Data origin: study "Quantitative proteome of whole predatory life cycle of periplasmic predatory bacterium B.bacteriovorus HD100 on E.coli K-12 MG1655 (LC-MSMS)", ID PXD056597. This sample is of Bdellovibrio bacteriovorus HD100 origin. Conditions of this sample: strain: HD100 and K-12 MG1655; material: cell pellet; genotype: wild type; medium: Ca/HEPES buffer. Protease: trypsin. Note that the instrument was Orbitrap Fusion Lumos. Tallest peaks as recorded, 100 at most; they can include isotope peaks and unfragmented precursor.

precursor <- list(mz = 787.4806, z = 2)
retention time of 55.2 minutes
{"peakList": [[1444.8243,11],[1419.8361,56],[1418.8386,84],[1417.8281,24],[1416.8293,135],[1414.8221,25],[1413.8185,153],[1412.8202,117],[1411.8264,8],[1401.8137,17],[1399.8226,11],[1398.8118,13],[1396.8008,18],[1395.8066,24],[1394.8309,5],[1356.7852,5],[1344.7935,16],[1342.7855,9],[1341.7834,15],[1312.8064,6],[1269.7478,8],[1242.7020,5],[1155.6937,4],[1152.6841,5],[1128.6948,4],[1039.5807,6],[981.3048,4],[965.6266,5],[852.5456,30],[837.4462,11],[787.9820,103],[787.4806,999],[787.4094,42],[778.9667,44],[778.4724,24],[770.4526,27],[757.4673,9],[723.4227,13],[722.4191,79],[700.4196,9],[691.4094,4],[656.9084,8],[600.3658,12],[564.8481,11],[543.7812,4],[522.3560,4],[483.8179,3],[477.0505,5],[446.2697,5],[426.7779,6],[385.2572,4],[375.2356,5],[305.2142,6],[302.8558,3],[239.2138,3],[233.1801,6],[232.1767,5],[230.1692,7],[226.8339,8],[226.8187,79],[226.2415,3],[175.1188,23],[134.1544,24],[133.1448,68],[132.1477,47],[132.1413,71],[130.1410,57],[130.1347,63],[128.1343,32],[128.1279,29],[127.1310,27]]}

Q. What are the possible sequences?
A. (+304.21)-K(+304.21)DLYALSR (confidence 99%)

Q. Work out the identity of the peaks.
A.
127.13,tag reporter
128.13,tag reporter
128.13,tag reporter
130.13,tag reporter
130.14,tag reporter
132.14,tag reporter
132.15,tag reporter
133.14,tag reporter
134.15,tag reporter
175.12,y(1)
305.21,intact tag
375.24,y(3)
446.27,y(4)
564.85,b(4)++
600.37,b(5)++
656.91,b(6)++
700.42,b(7)++
722.42,y(6)
723.42,y(6) iso1
778.47,parent-H2O++
778.97,parent-NH3++
787.48,parent++
787.98,parent++ iso1
837.45,y(7)
852.55,b(2)
965.63,b(3)
1128.69,b(4)
1312.81,b(6)

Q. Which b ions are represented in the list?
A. b2, b3, b4, b5, b6 and b7.

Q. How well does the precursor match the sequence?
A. Error in ppm: -1.2 (calculated m/z 787.4815).

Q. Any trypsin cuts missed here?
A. 1, C-terminal to K1.

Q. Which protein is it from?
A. Methylisocitrate lyase (Bd2502, Q6MKA5), residues 275 to 282.